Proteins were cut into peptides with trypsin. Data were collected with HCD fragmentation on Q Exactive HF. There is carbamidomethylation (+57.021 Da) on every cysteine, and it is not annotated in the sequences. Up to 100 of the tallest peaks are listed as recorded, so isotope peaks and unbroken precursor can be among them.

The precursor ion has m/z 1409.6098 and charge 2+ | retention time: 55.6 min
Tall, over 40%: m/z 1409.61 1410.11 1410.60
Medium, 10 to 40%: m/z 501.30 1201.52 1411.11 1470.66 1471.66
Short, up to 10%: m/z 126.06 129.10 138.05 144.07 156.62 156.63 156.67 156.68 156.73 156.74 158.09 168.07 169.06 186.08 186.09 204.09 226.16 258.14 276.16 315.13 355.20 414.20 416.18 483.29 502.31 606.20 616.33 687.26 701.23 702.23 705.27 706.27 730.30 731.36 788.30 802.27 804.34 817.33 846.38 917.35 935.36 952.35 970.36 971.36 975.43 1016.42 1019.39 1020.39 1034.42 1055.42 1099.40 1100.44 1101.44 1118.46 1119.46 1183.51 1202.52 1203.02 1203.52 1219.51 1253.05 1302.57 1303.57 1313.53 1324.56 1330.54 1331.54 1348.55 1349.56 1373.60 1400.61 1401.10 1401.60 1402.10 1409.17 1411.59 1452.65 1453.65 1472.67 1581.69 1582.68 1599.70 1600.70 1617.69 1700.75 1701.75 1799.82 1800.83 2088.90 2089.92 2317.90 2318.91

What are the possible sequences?
* NAEVGSGDSSDVTEPATPEEDDDPKEK (confidence 0.99)

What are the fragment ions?
y2 (276.16) | y4 (501.30) | y5 (616.33) | y6 (731.36) | y7 (846.38) | y8 (975.43) | y10 (1201.52) | y11 (1302.57) | y12 (1373.60) | y13 (1470.66) | y14 (1599.70) | y15 (1700.75) | y16 (1799.82) | y19 (2088.90) | b2 (186.09) | b3 (315.13) | b4 (414.20) | b8 (730.30) | b9 (817.33) | b11 (1019.39) | b12 (1118.46) | b13 (1219.51) | b14 (1348.55) | b17 (1617.69) | b23 (2317.90) | y1-H2O (129.10) | y2-H2O (258.14) | y4-H2O (483.29) | y10-H2O (1183.51) | y13-H2O (1452.65) | y14-H2O (1581.69) | b2-NH3 (169.06) | b12-H2O (1100.44) | b14-H2O (1330.54) | a2 (158.09) | precursor-H2O^2+ (1400.61) | precursor^2+ (1409.61) | internal-PK (226.16) | internal-PKE (355.20) | internal-PEEDDD (701.23) | y4 isotope (502.31) | internal-PEEDDD isotope (702.23) | b11 isotope (1020.39) | b12-H2O isotope (1101.44) | b12 isotope (1119.46) | y10 isotope (1202.52) | y10 2nd isotope (1203.52) | y11 isotope (1303.57) | b14-H2O isotope (1331.54) | b14 isotope (1349.56) | precursor-H2O^2+ isotope (1401.10) | precursor-H2O^2+ 2nd isotope (1401.60) | precursor-H2O^2+ 3rd isotope (1402.10) | precursor^2+ isotope (1410.11) | precursor^2+ 2nd isotope (1410.60) | precursor^2+ 3rd isotope (1411.11) | y13-H2O isotope (1453.65) | y13 isotope (1471.66) | y13 2nd isotope (1472.67) | y14 isotope (1600.70) | y15 isotope (1701.75) | y16 isotope (1800.83) | y19 isotope (2089.92) | b23 isotope (2318.91)

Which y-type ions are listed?
y2, y4, y5, y6, y7, y8, y10, y11, y12, y13, y14, y15, y16 and y19.

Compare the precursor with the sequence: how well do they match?
m/z calculated: 1409.6047. Resulting error: +3.6 ppm.

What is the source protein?
Nuclear migration protein nudC (692957, A0A8R2GCK1), residues 126 to 152.